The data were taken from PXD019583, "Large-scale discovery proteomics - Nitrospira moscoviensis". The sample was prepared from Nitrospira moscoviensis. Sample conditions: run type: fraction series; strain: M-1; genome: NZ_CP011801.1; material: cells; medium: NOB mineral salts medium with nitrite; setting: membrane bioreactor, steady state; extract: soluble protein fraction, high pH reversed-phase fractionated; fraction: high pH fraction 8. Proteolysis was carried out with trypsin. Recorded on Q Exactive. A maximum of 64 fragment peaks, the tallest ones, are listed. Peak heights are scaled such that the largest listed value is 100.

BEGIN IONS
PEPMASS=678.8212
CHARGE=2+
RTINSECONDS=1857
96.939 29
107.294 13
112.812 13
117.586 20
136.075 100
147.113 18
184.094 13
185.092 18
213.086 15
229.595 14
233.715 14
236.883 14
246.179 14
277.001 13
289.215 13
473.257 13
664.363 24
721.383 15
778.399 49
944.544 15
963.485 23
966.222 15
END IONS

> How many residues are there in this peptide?
13 residues.

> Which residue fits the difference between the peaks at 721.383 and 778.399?
The gap comes to 57.016. The residue that fits is glycine (G), residue mass 57.021.

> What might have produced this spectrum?
ETYGQGGPGYTVK
Conf.: firm

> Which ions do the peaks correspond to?
147.113: y_1, 246.179: y_2, 664.363: y_6, 721.383: y_7, 778.399: y_8, 963.485: y_10, 213.086: b_2-H2O, 136.075: Y immonium

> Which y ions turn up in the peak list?
y1, y2, y6, y7, y8 and y10.

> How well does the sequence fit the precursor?
The calculated m/z is 678.8251, so the error is -5.8 ppm.